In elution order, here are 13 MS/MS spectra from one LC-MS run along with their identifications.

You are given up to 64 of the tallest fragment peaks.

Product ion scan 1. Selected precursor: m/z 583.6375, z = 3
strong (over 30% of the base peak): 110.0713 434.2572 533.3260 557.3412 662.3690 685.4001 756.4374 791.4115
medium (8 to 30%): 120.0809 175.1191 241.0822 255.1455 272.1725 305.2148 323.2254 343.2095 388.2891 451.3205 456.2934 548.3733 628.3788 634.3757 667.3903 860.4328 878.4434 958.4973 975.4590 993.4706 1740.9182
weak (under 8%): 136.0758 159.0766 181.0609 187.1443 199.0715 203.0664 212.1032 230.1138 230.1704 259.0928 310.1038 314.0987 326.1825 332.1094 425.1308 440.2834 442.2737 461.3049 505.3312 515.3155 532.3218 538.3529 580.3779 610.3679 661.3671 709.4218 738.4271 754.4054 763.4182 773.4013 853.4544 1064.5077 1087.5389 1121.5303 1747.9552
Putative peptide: [+304.2071]-EVEESDAGATLAPR (prob. 99%)
Modifications: a TMTpro tag on the N-terminus | Calculated monoisotopic mass: 1747.8913 Da | Intensity explained: 80% | Backbone bonds with an ion: 13 of 13 | Stretches of unproven order: none
Peaks accounted for: {"y1": 175.1191, "int SD": 203.0664, "int GAT-H2O": 212.1032, "int GAT": 230.1138, "int EE-H2O": 241.0822, "y2-NH3": 255.1455, "int EE": 259.0928, "y2": 272.1725, "tag ion": 305.2148, "int ESD-H2O": 314.0987, "y3-NH3": 326.1825, "int ESD": 332.1094, "y3": 343.2095, "b1": 434.2572, "y4": 456.2934, "a2": 505.3312, "b2-H2O": 515.3155, "b2": 533.3260, "y5": 557.3412, "y6-H2O": 610.3679, "y6": 628.3788, "a3": 634.3757, "b3": 662.3690, "y7-H2O": 667.3903, "y7": 685.4001, "y8-H2O": 738.4271, "y8": 756.4374, "a4": 763.4182, "b4-H2O": 773.4013, "b4": 791.4115, "y9-H2O": 853.4544, "b5-H2O": 860.4328, "b5": 878.4434, "y10": 958.4973, "b6-H2O": 975.4590, "b6": 993.4706, "b7": 1064.5077, "y11": 1087.5389, "b8": 1121.5303}

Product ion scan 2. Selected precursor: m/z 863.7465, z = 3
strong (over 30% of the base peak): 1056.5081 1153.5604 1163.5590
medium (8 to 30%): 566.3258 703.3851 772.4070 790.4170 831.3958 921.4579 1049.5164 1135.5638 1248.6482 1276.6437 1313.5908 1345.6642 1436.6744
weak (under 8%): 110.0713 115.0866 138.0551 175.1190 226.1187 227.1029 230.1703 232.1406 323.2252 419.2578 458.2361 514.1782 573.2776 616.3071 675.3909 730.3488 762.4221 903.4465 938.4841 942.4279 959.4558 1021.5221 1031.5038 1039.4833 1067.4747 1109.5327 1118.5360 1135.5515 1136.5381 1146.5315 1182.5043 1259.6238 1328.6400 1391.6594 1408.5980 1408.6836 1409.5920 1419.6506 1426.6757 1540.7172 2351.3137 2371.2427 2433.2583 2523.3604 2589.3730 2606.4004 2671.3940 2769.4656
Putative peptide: [+304.2071]-NFHSMQNLC[+57.0215]PPQTNGTPEGR (prob. 99%)
Modifications: a TMTpro tag on the N-terminus and carbamidomethylation on C9 | Calculated monoisotopic mass: 2588.2185 Da | Intensity explained: 83% | Backbone bonds with an ion: 17 of 19 | Stretches of unproven order: G15-T16, P17-E18
Peaks accounted for: {"imm. H": 110.0713, "y1": 175.1190, "int PQ": 226.1187, "int PE": 227.1029, "y2": 232.1406, "b1": 419.2578, "y4": 458.2361, "b2": 566.3258, "b7-H2O^2": 573.2776, "y6": 616.3071, "a3": 675.3909, "b3": 703.3851, "y7": 730.3488, "a4": 762.4221, "b4-H2O": 772.4070, "b4": 790.4170, "y8": 831.3958, "b5-H2O": 903.4465, "b5": 921.4579, "y9-NH3": 942.4279, "y9": 959.4558, "a6": 1021.5221, "b6-H2O": 1031.5038, "y10-NH3": 1039.4833, "b6": 1049.5164, "y10": 1056.5081, "y11-H2O": 1135.5515, "a7": 1135.5638, "y11-NH3": 1136.5381, "b7-NH3": 1146.5315, "y11": 1153.5604, "b7": 1163.5590, "a8": 1248.6482, "b8-NH3": 1259.6238, "b8": 1276.6437, "y12": 1313.5908, "a9": 1408.6836, "b9-NH3": 1419.6506, "y13": 1426.6757, "b9": 1436.6744, "y14": 1540.7172}

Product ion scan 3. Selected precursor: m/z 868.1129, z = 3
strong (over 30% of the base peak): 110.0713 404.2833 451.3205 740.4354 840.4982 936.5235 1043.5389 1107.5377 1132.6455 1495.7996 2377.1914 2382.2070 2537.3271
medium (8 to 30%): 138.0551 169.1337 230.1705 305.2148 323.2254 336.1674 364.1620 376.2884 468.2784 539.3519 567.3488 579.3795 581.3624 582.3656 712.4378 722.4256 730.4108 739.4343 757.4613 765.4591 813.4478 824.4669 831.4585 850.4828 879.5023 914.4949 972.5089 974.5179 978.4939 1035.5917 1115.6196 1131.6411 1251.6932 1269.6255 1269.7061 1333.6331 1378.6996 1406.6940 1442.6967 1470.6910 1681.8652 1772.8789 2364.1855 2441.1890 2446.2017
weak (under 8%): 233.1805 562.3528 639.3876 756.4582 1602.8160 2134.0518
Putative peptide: [+304.2071]-VYYTM[+15.9949]EPEHPVGNWQK[+304.2071] (prob. 99%)
Modifications: a TMTpro tag on the N-terminus, oxidation on M5 and a TMTpro tag on K16 | Calculated monoisotopic mass: 2601.3183 Da | Intensity explained: 58% | Backbone bonds with an ion: 14 of 15 | Stretches of unproven order: P7-E8
Peaks accounted for: {"imm. H": 110.0713, "tag ion": 305.2148, "int PEH": 364.1620, "a1": 376.2884, "b1": 404.2833, "y1": 451.3205, "a2": 539.3519, "y2-NH3": 562.3528, "b2": 567.3488, "y2": 579.3795, "b3": 730.4108, "y3": 765.4591, "b4-H2O": 813.4478, "b4": 831.4585, "y4": 879.5023, "b5-CH4SO": 914.4949, "y5": 936.5235, "b5": 978.4939, "y6": 1035.5917, "b6-CH4SO": 1043.5389, "b6": 1107.5377, "y7-NH3": 1115.6196, "y7": 1132.6455, "y8": 1269.7061, "b8": 1333.6331, "b9-CH4SO": 1406.6940, "a9": 1442.6967, "b9": 1470.6910, "y10": 1495.7996, "b11-CH4SO": 1602.8160}

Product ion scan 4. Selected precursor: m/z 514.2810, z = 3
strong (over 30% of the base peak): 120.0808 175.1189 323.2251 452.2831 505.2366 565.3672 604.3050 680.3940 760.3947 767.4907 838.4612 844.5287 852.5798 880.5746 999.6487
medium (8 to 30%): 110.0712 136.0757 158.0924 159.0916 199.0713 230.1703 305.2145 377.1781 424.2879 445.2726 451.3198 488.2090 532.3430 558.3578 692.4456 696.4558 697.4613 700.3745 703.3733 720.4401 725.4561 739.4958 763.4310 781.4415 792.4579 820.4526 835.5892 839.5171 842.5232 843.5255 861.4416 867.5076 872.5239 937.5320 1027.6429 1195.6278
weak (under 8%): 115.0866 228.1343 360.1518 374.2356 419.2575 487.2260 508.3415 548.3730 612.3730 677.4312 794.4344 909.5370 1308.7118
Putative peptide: [+304.2071]-FLDTGVVQSDR (prob. 99%)
Modifications: a TMTpro tag on the N-terminus | Calculated monoisotopic mass: 1539.8218 Da | Intensity explained: 48% | Backbone bonds with an ion: 9 of 10 | Stretches of unproven order: S9-D10
Peaks accounted for: {"imm. F": 120.0808, "y1-NH3": 158.0924, "y1": 175.1189, "int VQ": 228.1343, "tag ion": 305.2145, "y3-NH3": 360.1518, "y3": 377.1781, "a1": 424.2879, "b1": 452.2831, "y4-H2O": 487.2260, "y4-NH3": 488.2090, "y4": 505.2366, "b2": 565.3672, "y5": 604.3050, "b3": 680.3940, "y6": 703.3733, "y7": 760.3947, "b4-H2O": 763.4310, "b4": 781.4415, "b5-H2O": 820.4526, "b5": 838.4612, "y8": 861.4416, "a6": 909.5370, "b6": 937.5320}

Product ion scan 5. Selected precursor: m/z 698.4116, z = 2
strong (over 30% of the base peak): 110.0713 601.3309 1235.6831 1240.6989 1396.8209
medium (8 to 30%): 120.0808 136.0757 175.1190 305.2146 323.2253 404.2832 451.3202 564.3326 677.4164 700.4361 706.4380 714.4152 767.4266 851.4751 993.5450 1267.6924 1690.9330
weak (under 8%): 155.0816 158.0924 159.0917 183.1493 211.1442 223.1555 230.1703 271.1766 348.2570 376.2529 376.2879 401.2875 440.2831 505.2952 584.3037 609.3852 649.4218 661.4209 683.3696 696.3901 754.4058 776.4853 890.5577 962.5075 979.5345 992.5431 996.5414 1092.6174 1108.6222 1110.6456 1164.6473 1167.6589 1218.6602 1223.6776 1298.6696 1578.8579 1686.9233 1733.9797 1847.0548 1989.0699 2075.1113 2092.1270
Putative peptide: [+304.2071]-VYEAVELLR (prob. 90%)
Modifications: a TMTpro tag on the N-terminus | Calculated monoisotopic mass: 1394.8094 Da | Intensity explained: 14% | Backbone bonds with an ion: 6 of 8 | Protein's organism: Rattus norvegicus | Stretches of unproven order: Y2-E3, V5-E6
Peaks accounted for: {"imm. Y": 136.0757, "y1-NH3": 158.0924, "y1": 175.1190, "y2-NH3": 271.1766, "tag ion": 305.2146, "a1": 376.2879, "y3": 401.2875, "b1": 404.2832, "b3": 696.3901, "y6": 700.4361, "b4": 767.4266, "y8": 992.5431, "b7": 1108.6222}

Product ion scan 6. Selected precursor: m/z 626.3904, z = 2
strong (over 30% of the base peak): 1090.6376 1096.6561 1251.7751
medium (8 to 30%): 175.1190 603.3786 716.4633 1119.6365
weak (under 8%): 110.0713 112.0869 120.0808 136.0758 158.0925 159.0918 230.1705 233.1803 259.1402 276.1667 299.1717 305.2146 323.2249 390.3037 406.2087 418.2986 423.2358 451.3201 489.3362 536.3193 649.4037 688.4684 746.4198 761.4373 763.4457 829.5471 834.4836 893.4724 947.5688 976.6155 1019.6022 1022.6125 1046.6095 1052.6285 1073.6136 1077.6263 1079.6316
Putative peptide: [+304.2071]-LANILFTR (prob. 99%)
Modifications: a TMTpro tag on the N-terminus | Calculated monoisotopic mass: 1250.7671 Da | Intensity explained: 40% | Backbone bonds with an ion: 7 of 7 | Protein's organism: Rattus norvegicus | Stretches of unproven order: none
Peaks accounted for: {"imm. R-NH3": 112.0869, "imm. F": 120.0808, "y1-NH3": 158.0925, "y1": 175.1190, "y2-NH3": 259.1402, "y2": 276.1667, "int ANI": 299.1717, "tag ion": 305.2146, "a1": 390.3037, "y3-NH3": 406.2087, "b1": 418.2986, "y3": 423.2358, "b2": 489.3362, "y4": 536.3193, "b3": 603.3786, "y5": 649.4037, "a4": 688.4684, "b4": 716.4633, "y6-NH3": 746.4198, "y6": 763.4457, "b5": 829.5471, "y7": 834.4836, "b6": 976.6155, "p": 1251.7751}

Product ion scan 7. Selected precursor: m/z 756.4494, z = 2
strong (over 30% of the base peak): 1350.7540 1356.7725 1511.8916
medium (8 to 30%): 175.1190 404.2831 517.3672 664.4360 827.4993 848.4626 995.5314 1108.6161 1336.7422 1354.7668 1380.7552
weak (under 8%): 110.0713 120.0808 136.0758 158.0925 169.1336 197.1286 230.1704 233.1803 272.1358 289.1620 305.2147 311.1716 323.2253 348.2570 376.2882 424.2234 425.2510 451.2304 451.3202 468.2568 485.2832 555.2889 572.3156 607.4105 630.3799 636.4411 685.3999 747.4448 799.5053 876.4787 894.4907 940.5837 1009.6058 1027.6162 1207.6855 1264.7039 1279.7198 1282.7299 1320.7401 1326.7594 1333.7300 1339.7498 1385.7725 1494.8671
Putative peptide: [+304.2071]-VLFYISPVNR (prob. 99%)
Modifications: a TMTpro tag on the N-terminus | Calculated monoisotopic mass: 1510.8832 Da | Intensity explained: 48% | Backbone bonds with an ion: 8 of 9 | Protein's organism: Rattus norvegicus | Stretches of unproven order: P7-V8
Peaks accounted for: {"imm. F": 120.0808, "imm. Y": 136.0758, "y1-NH3": 158.0925, "y1": 175.1190, "y2-NH3": 272.1358, "y2": 289.1620, "tag ion": 305.2147, "int PVN": 311.1716, "a1": 376.2882, "b1": 404.2831, "int LFY": 424.2234, "y4-NH3": 468.2568, "y4": 485.2832, "b2": 517.3672, "y5-NH3": 555.2889, "y5": 572.3156, "a3": 636.4411, "b3": 664.4360, "y6": 685.3999, "p-H2O^2": 747.4448, "a4": 799.5053, "b4": 827.4993, "y7": 848.4626, "b5": 940.5837, "y8": 995.5314, "b6-H2O": 1009.6058, "b6": 1027.6162, "y9": 1108.6161, "p": 1511.8916}

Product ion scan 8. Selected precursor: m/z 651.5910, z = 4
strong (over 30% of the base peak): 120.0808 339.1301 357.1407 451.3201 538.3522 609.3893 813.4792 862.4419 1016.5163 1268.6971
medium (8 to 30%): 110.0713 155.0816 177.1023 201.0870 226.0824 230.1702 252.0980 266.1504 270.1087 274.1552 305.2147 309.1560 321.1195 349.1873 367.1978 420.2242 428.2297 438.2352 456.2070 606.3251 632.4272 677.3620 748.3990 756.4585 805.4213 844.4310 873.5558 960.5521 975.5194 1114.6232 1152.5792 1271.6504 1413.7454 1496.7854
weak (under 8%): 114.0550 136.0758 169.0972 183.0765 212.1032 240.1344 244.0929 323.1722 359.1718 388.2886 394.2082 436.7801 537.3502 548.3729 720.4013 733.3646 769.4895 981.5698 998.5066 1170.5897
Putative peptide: [+42.0106]-ASSSVPPATAPAAAGGPGPGFGFASK[+304.2071] (prob. 90%)
Modifications: acetylation on the N-terminus and a TMTpro tag on K26 | Calculated monoisotopic mass: 2602.3352 Da | Intensity explained: 53% | Backbone bonds with an ion: 10 of 25 | Protein's organism: Rattus norvegicus | Stretches of unproven order: S3-G16, P17-G18, P19-G20
Peaks accounted for: {"b1": 114.0550, "imm. F": 120.0808, "int GP": 155.0816, "int PA": 169.0972, "b2-H2O": 183.0765, "b2": 201.0870, "int GGP": 212.1032, "int APA": 240.1344, "int PPA": 266.1504, "b3-H2O": 270.1087, "tag ion": 305.2147, "int GPGP": 309.1560, "b4-H2O": 357.1407, "int GPGF": 359.1718, "int PPAT": 367.1978, "int PPATA": 438.2352, "y1": 451.3201, "b5-H2O": 456.2070, "y2": 538.3522, "y3": 609.3893, "y4": 756.4585, "y5": 813.4792, "y6": 960.5521, "y8": 1114.6232, "y10": 1268.6971}

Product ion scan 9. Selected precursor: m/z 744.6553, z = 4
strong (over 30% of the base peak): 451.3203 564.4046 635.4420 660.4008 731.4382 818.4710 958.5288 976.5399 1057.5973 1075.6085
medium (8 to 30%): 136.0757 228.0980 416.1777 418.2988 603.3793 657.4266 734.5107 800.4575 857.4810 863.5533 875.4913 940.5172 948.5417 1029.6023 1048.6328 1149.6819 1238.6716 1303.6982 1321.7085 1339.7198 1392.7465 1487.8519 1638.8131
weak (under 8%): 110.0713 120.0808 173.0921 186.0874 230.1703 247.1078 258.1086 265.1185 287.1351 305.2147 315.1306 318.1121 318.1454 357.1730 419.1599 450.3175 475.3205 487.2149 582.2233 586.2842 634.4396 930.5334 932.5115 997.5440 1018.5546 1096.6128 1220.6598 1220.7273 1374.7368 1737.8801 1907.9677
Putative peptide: [+304.2071]-IGQGASGTVYTAMDVATGQEVAIK[+304.2071] (prob. 99%)
Modifications: a TMTpro tag on the N-terminus and a TMTpro tag on K24 | Calculated monoisotopic mass: 2974.5931 Da | Intensity explained: 83% | Backbone bonds with an ion: 19 of 23 | Protein's organism: Rattus norvegicus | Stretches of unproven order: A12-V15, G18-Q19
Peaks accounted for: {"imm. Y": 136.0757, "int TA": 173.0921, "int GQ": 186.0874, "int YT-H2O": 247.1078, "int QE": 258.1086, "int YT": 265.1185, "int TGQ": 287.1351, "tag ion": 305.2147, "int GQE": 315.1306, "int AMD": 318.1121, "int TGQE": 416.1777, "b1": 418.2988, "int TAMD": 419.1599, "y1": 451.3203, "b2": 475.3205, "y2": 564.4046, "b3": 603.3793, "y3": 635.4420, "b4": 660.4008, "b5": 731.4382, "y4": 734.5107, "b6-H2O": 800.4575, "b6": 818.4710, "b7-H2O": 857.4810, "y5": 863.5533, "b7": 875.4913, "a8": 948.5417, "b8-H2O": 958.5288, "b8": 976.5399, "y7": 1048.6328, "b9-H2O": 1057.5973, "b9": 1075.6085, "y8": 1149.6819, "b10-H2O": 1220.6598, "y9": 1220.7273, "b10": 1238.6716, "b11-H2O": 1321.7085, "b11": 1339.7198, "b12-H2O": 1392.7465, "b14-H2O": 1638.8131, "b15-H2O": 1737.8801}

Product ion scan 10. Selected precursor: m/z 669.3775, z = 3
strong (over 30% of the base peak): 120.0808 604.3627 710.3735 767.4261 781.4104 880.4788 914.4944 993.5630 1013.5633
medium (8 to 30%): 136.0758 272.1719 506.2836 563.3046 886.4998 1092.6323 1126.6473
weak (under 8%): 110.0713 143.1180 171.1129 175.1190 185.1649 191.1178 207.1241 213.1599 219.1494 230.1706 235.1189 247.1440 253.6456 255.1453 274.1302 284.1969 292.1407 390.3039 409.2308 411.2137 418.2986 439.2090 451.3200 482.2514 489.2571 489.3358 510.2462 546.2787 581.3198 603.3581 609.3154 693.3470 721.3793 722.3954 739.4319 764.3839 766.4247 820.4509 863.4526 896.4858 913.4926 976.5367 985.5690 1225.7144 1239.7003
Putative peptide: [+304.2071]-LADYFVLVAFGPHPR (prob. 99%)
Modifications: a TMTpro tag on the N-terminus | Calculated monoisotopic mass: 2005.1110 Da | Intensity explained: 97% | Backbone bonds with an ion: 14 of 14 | Protein's organism: Rattus norvegicus | Stretches of unproven order: none
Peaks accounted for: {"imm. H": 110.0713, "imm. F": 120.0808, "imm. Y": 136.0758, "int VA-CO": 143.1180, "int VA": 171.1129, "y1": 175.1190, "int VL-CO": 185.1649, "int PH-CO": 207.1241, "int VL": 213.1599, "int FV-CO": 219.1494, "int PH": 235.1189, "int FV": 247.1440, "y4^2": 253.6456, "y2-NH3": 255.1453, "y2": 272.1719, "int LVA": 284.1969, "int GPH": 292.1407, "a1": 390.3039, "y3": 409.2308, "b1": 418.2986, "int FGPH": 439.2090, "y4-NH3": 489.2571, "b2": 489.3358, "y4": 506.2836, "y5-NH3": 546.2787, "y5": 563.3046, "b3": 604.3627, "y6-NH3": 693.3470, "y6": 710.3735, "a4": 739.4319, "y7-NH3": 764.3839, "b4": 767.4261, "y7": 781.4104, "y8-NH3": 863.4526, "y8": 880.4788, "a5": 886.4998, "b5-H2O": 896.4858, "b5": 914.4944, "y9-NH3": 976.5367, "a6": 985.5690, "y9": 993.5630, "b6": 1013.5633, "y10": 1092.6323, "b7": 1126.6473, "b8": 1225.7144, "y11": 1239.7003}

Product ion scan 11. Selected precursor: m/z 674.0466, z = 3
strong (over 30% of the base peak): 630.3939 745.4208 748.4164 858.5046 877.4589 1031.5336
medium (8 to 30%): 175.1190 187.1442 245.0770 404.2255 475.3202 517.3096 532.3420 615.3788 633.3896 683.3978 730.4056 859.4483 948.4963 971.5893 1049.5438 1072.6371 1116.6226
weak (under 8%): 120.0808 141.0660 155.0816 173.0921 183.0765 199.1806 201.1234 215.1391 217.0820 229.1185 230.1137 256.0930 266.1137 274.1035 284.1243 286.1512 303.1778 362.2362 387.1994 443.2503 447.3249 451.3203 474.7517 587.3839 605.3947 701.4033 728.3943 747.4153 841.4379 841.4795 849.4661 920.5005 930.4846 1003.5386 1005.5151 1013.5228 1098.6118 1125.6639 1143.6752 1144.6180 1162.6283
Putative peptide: [+304.2071]-GIGTDEATIIDIITQR (prob. 99%)
Modifications: a TMTpro tag on the N-terminus | Calculated monoisotopic mass: 2019.1173 Da | Intensity explained: 91% | Backbone bonds with an ion: 15 of 15 | Stretches of unproven order: none
Peaks accounted for: {"int AT-H2O": 155.0816, "int AT": 173.0921, "y1": 175.1190, "int TI-CO": 187.1442, "int ID-CO": 201.1234, "int TI": 215.1391, "int TD": 217.0820, "int ID": 229.1185, "int TQ": 230.1137, "int DE": 245.0770, "int GTD-H2O": 256.0930, "int GTD": 274.1035, "y2-NH3": 286.1512, "y2": 303.1778, "b1": 362.2362, "y3-NH3": 387.1994, "y3": 404.2255, "int TIID": 443.2503, "a2": 447.3249, "b2": 475.3202, "y4": 517.3096, "b3": 532.3420, "a4": 605.3947, "b4-H2O": 615.3788, "y5": 630.3939, "b4": 633.3896, "y6-NH3": 728.3943, "b5-H2O": 730.4056, "y6": 745.4208, "b5": 748.4164, "y7-NH3": 841.4795, "a6": 849.4661, "y7": 858.5046, "b6-H2O": 859.4483, "b6": 877.4589, "a7": 920.5005, "b7-H2O": 930.4846, "b7": 948.4963, "y8": 971.5893, "b8-H2O": 1031.5336, "b8": 1049.5438, "y9": 1072.6371, "y10-H2O": 1125.6639, "y10": 1143.6752, "b9-H2O": 1144.6180, "b9": 1162.6283}

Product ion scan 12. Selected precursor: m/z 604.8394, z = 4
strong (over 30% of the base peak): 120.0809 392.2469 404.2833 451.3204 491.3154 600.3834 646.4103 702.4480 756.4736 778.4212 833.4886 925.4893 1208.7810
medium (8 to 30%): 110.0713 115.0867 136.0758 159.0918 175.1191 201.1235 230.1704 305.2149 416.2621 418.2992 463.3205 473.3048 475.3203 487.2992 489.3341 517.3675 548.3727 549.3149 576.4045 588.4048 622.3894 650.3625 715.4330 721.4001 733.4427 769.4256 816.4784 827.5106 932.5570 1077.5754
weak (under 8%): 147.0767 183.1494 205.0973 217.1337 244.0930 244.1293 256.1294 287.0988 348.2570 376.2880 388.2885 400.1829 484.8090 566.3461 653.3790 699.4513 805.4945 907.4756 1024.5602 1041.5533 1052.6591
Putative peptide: [+304.2071]-VIESTQDLGNDLAGVLALQR (prob. 99%)
Modifications: a TMTpro tag on the N-terminus | Calculated monoisotopic mass: 2415.3294 Da | Intensity explained: 29% | Backbone bonds with an ion: 12 of 19 | Protein's organism: Rattus norvegicus | Stretches of unproven order: T5-D7, L8-L12, L18-Q19
Peaks accounted for: {"y1": 175.1191, "int GND": 287.0988, "tag ion": 305.2149, "a1": 376.2880, "int DLGN": 400.1829, "b1": 404.2833, "y3": 416.2621, "y4": 487.2992, "b2": 517.3675, "y5": 600.3834, "b3": 646.4103, "y6": 699.4513, "b4-H2O": 715.4330, "b4": 733.4427, "y7": 756.4736, "b5-H2O": 816.4784, "y8": 827.5106, "b7": 1077.5754}

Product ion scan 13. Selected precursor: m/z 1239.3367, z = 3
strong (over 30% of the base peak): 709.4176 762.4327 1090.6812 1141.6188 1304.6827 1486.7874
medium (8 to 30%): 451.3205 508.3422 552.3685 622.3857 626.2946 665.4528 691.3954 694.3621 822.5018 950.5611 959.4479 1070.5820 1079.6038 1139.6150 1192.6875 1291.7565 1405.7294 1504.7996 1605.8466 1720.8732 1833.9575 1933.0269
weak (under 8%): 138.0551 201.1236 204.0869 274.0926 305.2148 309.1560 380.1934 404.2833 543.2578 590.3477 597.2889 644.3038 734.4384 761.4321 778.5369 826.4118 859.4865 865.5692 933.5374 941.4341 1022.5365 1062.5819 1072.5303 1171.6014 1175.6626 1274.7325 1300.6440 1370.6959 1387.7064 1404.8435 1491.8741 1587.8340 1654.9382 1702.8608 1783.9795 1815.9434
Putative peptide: [+304.2071]-VGETAPPNAYTVTDLVEYSIVIEQLSNGK[+304.2071] (prob. 99%)
Modifications: a TMTpro tag on the N-terminus and a TMTpro tag on K29 | Calculated monoisotopic mass: 3714.9853 Da | Intensity explained: 77% | Backbone bonds with an ion: 26 of 28 | Protein's organism: Rattus norvegicus | Stretches of unproven order: G2-E3, P7-N8
Peaks accounted for: {"int TV": 201.1236, "tag ion": 305.2148, "int PPN": 309.1560, "int APPN": 380.1934, "b1": 404.2833, "y1": 451.3205, "y2": 508.3422, "int PPNAY": 543.2578, "b3": 590.3477, "y3": 622.3857, "int PPNAYT": 644.3038, "b4": 691.3954, "y4": 709.4176, "a5": 734.4384, "b5": 762.4327, "y5": 822.5018, "b6": 859.4865, "y6-NH3": 933.5374, "y6": 950.5611, "y7-NH3": 1062.5819, "b8": 1070.5820, "y7": 1079.6038, "b9": 1141.6188, "y8-NH3": 1175.6626, "y8": 1192.6875, "y9-NH3": 1274.7325, "y9": 1291.7565, "b10": 1304.6827, "y10": 1404.8435, "b11": 1405.7294, "b12-H2O": 1486.7874, "y11": 1491.8741, "b12": 1504.7996, "b13-H2O": 1587.8340, "b13": 1605.8466, "y12": 1654.9382, "b14-H2O": 1702.8608, "b14": 1720.8732, "y13": 1783.9795, "b15-H2O": 1815.9434, "b15": 1833.9575, "b16": 1933.0269}

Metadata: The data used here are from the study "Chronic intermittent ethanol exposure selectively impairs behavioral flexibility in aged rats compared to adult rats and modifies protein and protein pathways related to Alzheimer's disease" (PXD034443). The sample under study is from Rattus norvegicus. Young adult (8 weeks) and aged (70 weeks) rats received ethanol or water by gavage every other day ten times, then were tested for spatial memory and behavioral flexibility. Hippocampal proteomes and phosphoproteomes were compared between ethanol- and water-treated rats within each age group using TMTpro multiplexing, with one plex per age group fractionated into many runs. Sample details: material: hippocampus; time: young adult (8 weeks old at start); tmt mix: ethanol gavage and water gavage rats; fraction: 3. Digestion: trypsin. What were the spectra measured on? Q Exactive HF.